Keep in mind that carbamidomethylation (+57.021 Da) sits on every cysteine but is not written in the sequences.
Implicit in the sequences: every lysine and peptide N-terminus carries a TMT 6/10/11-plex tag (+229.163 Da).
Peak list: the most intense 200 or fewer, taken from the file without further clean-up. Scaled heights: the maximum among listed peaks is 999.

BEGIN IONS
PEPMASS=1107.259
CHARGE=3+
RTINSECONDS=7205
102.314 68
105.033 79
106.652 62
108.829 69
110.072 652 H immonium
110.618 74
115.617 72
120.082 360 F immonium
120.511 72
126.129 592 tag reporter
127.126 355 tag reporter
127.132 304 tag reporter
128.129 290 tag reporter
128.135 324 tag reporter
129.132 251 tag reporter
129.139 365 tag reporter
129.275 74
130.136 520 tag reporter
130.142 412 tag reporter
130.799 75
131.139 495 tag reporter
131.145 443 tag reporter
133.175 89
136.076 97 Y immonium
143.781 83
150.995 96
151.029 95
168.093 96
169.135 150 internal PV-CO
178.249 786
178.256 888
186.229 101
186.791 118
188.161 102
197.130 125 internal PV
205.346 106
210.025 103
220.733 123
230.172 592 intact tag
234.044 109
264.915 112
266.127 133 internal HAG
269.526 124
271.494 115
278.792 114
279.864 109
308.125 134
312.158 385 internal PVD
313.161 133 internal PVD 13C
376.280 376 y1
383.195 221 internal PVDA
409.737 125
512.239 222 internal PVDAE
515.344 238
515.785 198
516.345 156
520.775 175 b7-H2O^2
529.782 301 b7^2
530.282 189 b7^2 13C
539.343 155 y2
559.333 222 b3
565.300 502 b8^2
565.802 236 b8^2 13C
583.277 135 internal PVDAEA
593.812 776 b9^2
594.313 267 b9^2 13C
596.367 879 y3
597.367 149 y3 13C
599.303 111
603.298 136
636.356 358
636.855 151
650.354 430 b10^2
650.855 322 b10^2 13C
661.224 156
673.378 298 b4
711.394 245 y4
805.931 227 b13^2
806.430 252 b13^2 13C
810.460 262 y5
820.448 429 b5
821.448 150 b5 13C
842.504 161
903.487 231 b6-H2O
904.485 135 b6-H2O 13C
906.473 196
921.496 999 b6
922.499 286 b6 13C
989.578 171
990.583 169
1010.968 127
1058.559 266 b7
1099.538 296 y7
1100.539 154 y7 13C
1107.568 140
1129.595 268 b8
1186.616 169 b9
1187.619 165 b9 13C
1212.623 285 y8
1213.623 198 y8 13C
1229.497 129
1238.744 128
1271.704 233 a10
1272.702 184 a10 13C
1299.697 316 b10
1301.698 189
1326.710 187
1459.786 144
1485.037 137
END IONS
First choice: TVENFTHAGLPVDAEAILLCEVDGYK 99%
Modified residues: only the fixed ones | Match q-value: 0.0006 | Species: Desulfitobacterium hafniense | Measured neutral mass: 3318.755 Da

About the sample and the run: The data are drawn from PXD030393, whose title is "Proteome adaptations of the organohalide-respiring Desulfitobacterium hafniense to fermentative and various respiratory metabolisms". Organism: Desulfitobacterium hafniense DCB-2. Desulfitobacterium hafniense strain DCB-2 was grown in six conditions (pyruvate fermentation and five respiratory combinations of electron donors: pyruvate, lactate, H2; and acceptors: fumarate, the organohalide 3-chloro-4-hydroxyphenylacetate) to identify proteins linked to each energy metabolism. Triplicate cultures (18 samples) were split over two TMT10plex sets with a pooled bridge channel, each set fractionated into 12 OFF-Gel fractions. Conditions of this sample: strain: DCB-2; material: cells; extract: OFF-Gel peptide fraction; fraction: 01. Proteolytic enzyme: trypsin. MS instrument: Orbitrap Fusion Lumos | fragmentation: HCD.